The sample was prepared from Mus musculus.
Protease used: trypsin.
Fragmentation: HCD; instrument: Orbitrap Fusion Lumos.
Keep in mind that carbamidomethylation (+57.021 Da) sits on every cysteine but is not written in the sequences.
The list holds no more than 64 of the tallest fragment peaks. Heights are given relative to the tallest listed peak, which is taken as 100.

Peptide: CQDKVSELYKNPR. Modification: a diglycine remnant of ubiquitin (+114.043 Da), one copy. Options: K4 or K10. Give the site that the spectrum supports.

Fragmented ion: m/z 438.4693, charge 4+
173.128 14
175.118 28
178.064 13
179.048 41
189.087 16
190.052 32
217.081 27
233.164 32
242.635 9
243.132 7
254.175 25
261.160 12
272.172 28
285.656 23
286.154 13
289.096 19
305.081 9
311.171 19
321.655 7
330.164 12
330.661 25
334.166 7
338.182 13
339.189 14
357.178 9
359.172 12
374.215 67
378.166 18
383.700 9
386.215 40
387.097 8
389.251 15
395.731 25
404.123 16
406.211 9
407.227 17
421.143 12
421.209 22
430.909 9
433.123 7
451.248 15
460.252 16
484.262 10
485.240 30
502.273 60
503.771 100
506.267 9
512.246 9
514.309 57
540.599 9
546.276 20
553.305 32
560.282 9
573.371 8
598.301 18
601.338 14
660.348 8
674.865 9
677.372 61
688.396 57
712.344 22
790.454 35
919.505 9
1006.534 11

K4 bears the modification, and the peptide is CQDK[GG]VSELYKNPR. Take y8^2+ at 503.771, y4 at 514.309 and y5 at 677.372: this evidence fits K4 and not K10.

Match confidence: 99%
Peak labels:
* 175.118 = y1
* 272.172 = y2
* 386.215 = y3
* 514.309 = y4
* 677.372 = y5
* 339.189 = y5^2+
* 790.454 = y6
* 395.731 = y6^2+
* 919.505 = y7
* 460.252 = y7^2+
* 1006.534 = y8
* 503.771 = y8^2+
* 553.305 = y9^2+
* 289.096 = b2
* 404.123 = b3
* 660.348 = y5-17
* 451.248 = y7-18^2+
* 387.097 = b3-17
* 330.164 = int SEL
* 406.211 = int YKN
Further peaks fit a co-eluting peptide: SLHM[Oxidation]INVQAQR/3 at m/z 438.23, with b3 338.182, y3 374.215, y4 502.273, b5 598.301, y5 601.338, b6 712.344